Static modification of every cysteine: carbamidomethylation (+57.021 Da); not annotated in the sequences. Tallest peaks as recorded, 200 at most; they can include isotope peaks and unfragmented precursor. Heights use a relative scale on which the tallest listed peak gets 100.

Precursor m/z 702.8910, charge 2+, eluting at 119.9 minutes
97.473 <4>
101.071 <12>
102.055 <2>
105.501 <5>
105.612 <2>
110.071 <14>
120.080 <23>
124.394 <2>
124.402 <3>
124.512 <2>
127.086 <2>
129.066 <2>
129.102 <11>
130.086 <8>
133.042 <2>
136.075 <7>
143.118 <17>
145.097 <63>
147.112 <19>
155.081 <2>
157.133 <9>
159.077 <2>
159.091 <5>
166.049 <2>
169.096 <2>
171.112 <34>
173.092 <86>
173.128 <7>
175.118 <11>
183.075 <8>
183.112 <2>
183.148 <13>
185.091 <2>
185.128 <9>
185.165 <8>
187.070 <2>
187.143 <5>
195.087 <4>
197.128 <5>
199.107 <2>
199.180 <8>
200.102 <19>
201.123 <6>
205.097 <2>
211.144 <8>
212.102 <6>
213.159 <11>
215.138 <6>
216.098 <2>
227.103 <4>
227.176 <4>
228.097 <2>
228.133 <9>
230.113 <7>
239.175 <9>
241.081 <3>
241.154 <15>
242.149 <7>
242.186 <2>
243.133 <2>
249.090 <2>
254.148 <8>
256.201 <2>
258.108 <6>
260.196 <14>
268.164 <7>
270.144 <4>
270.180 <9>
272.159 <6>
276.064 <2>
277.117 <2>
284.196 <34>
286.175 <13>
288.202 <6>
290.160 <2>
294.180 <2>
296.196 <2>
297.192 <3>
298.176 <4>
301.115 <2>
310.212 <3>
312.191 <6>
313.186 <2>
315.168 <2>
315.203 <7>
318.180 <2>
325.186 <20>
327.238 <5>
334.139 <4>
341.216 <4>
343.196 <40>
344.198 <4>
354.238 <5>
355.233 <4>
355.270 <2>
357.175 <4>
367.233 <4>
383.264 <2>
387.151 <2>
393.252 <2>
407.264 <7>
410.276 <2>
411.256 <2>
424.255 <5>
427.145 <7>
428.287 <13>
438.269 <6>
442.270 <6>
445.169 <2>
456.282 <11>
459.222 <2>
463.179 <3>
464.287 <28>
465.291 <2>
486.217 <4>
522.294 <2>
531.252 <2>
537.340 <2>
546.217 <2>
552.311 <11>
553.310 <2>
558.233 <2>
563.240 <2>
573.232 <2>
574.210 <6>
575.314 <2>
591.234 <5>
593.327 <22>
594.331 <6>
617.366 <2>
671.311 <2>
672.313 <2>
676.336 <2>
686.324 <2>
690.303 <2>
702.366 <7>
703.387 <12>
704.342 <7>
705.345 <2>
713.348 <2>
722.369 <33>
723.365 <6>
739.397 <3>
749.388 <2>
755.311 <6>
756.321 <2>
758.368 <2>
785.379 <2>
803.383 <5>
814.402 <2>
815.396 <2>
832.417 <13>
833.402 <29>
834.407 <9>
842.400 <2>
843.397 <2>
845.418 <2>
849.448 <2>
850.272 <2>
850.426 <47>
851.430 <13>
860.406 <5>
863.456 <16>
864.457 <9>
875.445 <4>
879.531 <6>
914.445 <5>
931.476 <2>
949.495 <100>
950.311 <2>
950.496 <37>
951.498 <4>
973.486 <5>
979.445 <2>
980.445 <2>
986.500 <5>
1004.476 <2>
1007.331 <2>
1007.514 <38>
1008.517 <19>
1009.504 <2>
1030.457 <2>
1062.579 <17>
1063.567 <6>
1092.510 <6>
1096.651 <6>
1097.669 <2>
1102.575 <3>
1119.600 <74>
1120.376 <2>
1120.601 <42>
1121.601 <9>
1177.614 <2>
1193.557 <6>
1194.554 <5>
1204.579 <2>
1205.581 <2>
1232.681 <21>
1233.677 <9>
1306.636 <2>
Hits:
- TALGIVQEEGFLK (0.99)
PTMs: none; Molecular formula: C64H105N15O20; Calculated mass: 1403.7660 Da; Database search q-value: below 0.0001; Observed mass: 1403.767 Da; Residues whose order the peaks leave open: T1-A2
Peak identities:
| m/z | ion |
|---|---|
| 101.071 | imm(Q) |
| 102.055 | imm(E) |
| 120.080 | imm(F) |
| 129.102 | y1-H2O+ |
| 130.086 | y1-NH3+ |
| 145.097 | a2+ |
| 147.112 | y1+ |
| 155.081 | b2-H2O+ |
| 157.133 | int(AL-CO) |
| 159.077 | int(EG-CO) |
| 173.092 | b2+ |
| 185.128 | int(AL) |
| 185.165 | int(IV-CO) |
| 187.070 | int(EG) |
| 205.097 | int(GF) |
| 213.159 | int(IV) |
| 228.133 | int(VQ) |
| 230.113 | int(QE-CO) |
| 242.149 | int(ALG) |
| 242.186 | y2-H2O+ |
| 258.108 | int(QE) |
| 260.196 | y2+ |
| 268.164 | b3-H2O+ |
| 270.180 | int(GIV) |
| 286.175 | b3+ |
| 315.203 | a4+ |
| 318.180 | int(GFL) |
| 325.186 | b4-H2O+ |
| 334.139 | int(EGF) |
| 341.216 | int(IVQ) |
| 343.196 | b4+ |
| 344.198 | b4+ M+1 |
| 355.233 | int(ALGI) |
| 357.175 | int(VQE) |
| 383.264 | int(LGIV) |
| 387.151 | int(QEE) |
| 407.264 | y3+ |
| 428.287 | a5+ |
| 438.269 | b5-H2O+ |
| 456.282 | b5+ |
| 463.179 | int(EEGF) |
| 464.287 | y4+ |
| 465.291 | y4+ M+1 |
| 486.217 | int(VQEE) |
| 537.340 | b6-H2O+ |
| 575.314 | y5-H2O+ |
| 593.327 | y5+ |
| 594.331 | y5+ M+1 |
| 722.369 | y6+ |
| 832.417 | y7-H2O+ |
| 833.402 | y7-NH3+ |
| 834.407 | y7-NH3+ M+1 |
| 850.426 | y7+ |
| 851.430 | y7+ M+1 |
| 931.476 | y8-H2O+ |
| 949.495 | y8+ |
| 1062.579 | y9+ |
| 1102.575 | y10-NH3+ |
| 1119.600 | y10+ |
| 1232.681 | y11+ |
Further peaks fit a co-eluting peptide: VALIGSPVDLTYR/2 at m/z 702.40, with b2+ 171.112, y1+ 175.118, b3+ 284.196, y4+ 552.311, y7+ 863.456, y8+ 950.496, y9+ 1007.514, y10+ 1120.601, y11+ 1233.677

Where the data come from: The sample material stems from Mus musculus. Sample details: genotype: wild type. Proteolytic enzyme: trypsin. Instrument and fragmentation method: Q Exactive Plus, HCD.